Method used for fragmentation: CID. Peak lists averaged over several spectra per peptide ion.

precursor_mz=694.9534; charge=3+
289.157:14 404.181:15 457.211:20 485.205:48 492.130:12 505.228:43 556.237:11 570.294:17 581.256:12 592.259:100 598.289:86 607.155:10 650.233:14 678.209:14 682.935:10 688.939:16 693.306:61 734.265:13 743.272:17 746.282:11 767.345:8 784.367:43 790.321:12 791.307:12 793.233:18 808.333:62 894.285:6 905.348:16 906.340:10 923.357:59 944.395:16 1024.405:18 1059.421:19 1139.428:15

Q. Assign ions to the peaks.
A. 289.157 is y2, 404.181 is y3, 457.211 is a4, 485.205 is b4, 492.130 is internal C[Carbamidomethyl]DTD, 505.228 is y4, 570.294 is a5, 592.259 is y5, 598.289 is b5, 650.233 is y11^2+, 688.939 is prec-H2O^3+, 693.306 is y6, 734.265 is y12-H2O^2+, 743.272 is y12^2+, 767.345 is b6-NH3, 784.367 is b6, 790.321 is y7-H2O, 791.307 is y7-NH3, 808.333 is y7, 905.348 is y8-H2O, 906.340 is y8-H2O isotope, 923.357 is y8, 944.395 is b7, 1024.405 is y9, 1059.421 is b8, 1139.428 is y10

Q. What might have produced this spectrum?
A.
#1 SPNWIWC[Carbamidomethyl]DTDDTSTDNR (almost certain)

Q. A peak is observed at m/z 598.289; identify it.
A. The signal at m/z 598.289 is annotated b5: the first 5 residues (SPNWI), charge 1+.

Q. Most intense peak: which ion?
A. What appears at m/z 592.259 is y5, namely the last 5 residues (STDNR), charge 1+.

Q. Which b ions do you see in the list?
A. b4, b5, b6, b7 and b8.